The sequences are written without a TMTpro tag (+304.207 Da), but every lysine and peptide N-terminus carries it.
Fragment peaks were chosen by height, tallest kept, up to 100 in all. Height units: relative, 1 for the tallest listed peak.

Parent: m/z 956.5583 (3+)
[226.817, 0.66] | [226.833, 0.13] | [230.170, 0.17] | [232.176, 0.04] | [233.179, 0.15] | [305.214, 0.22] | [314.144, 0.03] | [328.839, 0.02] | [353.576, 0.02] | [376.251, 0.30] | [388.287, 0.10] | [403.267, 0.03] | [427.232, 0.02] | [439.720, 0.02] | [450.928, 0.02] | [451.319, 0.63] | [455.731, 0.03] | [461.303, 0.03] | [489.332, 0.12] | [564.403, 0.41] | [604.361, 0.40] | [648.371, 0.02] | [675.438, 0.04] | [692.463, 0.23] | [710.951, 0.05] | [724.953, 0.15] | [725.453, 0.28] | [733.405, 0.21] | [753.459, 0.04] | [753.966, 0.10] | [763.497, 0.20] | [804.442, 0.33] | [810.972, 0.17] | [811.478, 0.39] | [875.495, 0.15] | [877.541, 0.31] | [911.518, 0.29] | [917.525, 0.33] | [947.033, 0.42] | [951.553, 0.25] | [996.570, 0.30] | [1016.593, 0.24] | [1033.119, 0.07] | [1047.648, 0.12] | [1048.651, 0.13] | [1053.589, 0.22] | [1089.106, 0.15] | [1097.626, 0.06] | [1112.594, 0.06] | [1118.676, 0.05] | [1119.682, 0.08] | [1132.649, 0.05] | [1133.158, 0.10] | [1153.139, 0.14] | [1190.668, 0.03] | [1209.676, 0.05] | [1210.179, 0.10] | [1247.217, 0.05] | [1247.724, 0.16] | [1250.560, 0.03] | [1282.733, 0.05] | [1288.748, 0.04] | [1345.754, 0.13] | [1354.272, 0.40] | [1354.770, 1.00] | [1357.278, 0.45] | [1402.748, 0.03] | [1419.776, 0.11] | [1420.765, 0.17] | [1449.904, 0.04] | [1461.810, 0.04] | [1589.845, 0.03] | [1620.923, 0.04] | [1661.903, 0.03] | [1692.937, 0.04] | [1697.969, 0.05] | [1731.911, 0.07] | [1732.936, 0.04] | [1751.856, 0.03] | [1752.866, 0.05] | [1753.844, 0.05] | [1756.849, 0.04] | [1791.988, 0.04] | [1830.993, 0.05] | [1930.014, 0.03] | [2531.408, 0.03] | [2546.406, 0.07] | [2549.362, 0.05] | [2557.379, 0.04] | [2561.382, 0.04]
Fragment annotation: [(451.319, "y1"), (564.403, "y2"), (692.463, "y3"), (763.497, "y4"), (877.541, "y5"), (1047.648, "y7"), (1118.676, "y8"), (1247.724, "y9"), (1419.776, "y11"), (1132.649, "y16²⁺"), (376.251, "b1"), (489.332, "b2"), (604.361, "b3"), (733.405, "b4"), (804.442, "b5"), (917.525, "b6"), (1016.593, "b7"), (724.953, "b8²⁺"), (753.459, "b9²⁺"), (810.972, "b10²⁺"), (875.495, "b11²⁺"), (675.438, "y3-NH3"), (1402.748, "y11-NH3"), (314.144, "int. NAQ"), (427.232, "int. NAQL"), (305.214, "whole tag"), (1048.651, "y7 isotope"), (1133.158, "y16²⁺ isotope")]
Sequence: ALDEALVKGDEAAVNAQLK - 99%
Modified residues: only the fixed ones
Elemental formula: C108[13C]21H218N26[15N]6O39
Calculated mass: 2866.6586 Da
Share of listed intensity explained: 41%
Cleavages seen: 17 of 18
Source protein: Uncharacterized protein (Bd2456, Q6MKE2)
Position in protein: 220-238
Order not shown by the fragments: A13-V14

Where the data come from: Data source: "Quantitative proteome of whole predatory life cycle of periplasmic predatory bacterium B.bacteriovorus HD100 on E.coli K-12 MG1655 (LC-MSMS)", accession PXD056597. Sample: Bdellovibrio bacteriovorus HD100. Recorded for this sample: strain: HD100 and K-12 MG1655; material: cell pellet; genotype: wild type; medium: Ca/HEPES buffer. The protease here was trypsin. Spectrometer: Orbitrap Fusion Lumos.